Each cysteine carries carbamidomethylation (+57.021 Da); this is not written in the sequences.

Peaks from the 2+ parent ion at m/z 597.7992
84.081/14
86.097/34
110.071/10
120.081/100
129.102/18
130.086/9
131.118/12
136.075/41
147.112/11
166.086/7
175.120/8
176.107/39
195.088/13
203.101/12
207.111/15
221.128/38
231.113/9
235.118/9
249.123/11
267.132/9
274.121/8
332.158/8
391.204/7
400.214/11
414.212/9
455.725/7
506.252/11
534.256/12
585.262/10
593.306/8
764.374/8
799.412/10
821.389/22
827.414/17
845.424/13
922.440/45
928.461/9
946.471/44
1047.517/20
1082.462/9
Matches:
* FTTSRPHTTF | almost certain, 99%
Modifications: none
Precursor mass error: +0.8 ppm
Bonds covered: 7 of 9
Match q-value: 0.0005
Precursor neutral mass: 1193.584 Da
Order taken from the database: S4-R5, P6-H7
Peaks accounted for:
84.081/14 "unknown"
86.097/34 "unknown"
110.071/10 "Imm-H"
120.081/100 "Imm-F"
129.102/18 "unknown"
130.086/9 "unknown"
131.118/12 "unknown"
136.075/41 "unknown"
147.112/11 "unknown"
166.086/7 "y1"
175.120/8 "unknown"
176.107/39 "unknown"
195.088/13 "unknown"
203.101/12 "int(TT)"
207.111/15 "unknown"
221.128/38 "a2"
231.113/9 "b2-H2O"
235.118/9 "int(PH)"
249.123/11 "b2"
267.132/9 "y2"
274.121/8 "unknown"
332.158/8 "b3-H2O"
391.204/7 "unknown"
400.214/11 "unknown"
414.212/9 "b7 2+"
455.725/7 "b8-H2O 2+"
506.252/11 "b9-H2O 2+"
534.256/12 "unknown"
585.262/10 "unknown"
593.306/8 "b5"
764.374/8 "unknown"
799.412/10 "unknown"
821.389/22 "unknown"
827.414/17 "b7"
845.424/13 "y7"
922.440/45 "unknown"
928.461/9 "b8"
946.471/44 "y8"
1047.517/20 "y9"
1082.462/9 "unknown"

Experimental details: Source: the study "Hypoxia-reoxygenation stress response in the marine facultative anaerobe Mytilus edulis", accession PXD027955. The sample comes from Mytilus edulis. Experimental condition: material: digestive gland mitochondria; extract: phosphoprotein enrichment; treatment: normoxic control. Digested with trypsin. The measurements were made on Q Exactive.